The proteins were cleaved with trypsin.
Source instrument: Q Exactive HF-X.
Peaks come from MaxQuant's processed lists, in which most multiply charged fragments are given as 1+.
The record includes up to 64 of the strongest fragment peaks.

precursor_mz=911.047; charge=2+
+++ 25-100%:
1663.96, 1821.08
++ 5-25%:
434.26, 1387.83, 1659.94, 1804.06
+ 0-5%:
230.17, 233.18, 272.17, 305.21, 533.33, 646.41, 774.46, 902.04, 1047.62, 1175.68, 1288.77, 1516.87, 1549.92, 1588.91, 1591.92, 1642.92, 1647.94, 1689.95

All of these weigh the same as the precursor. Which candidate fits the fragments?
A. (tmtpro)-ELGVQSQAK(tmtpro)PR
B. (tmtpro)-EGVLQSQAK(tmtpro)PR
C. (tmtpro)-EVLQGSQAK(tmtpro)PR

Final answer: C, (tmtpro)-EVLQGSQAK(tmtpro)PR. Compare the matched b and y ions: 4 for A, 4 for B and 10 for C.

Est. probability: 99%
Annotation: 272.17 y2; 305.21 tag ion; 434.26 b1; 533.33 b2; 646.41 b3; 774.46 b4; 902.04 precursor-H2O^2; 1047.62 y7; 1175.68 y8; 1288.77 y9; 1387.83 y10; 1549.92 b9; 1821.08 precursor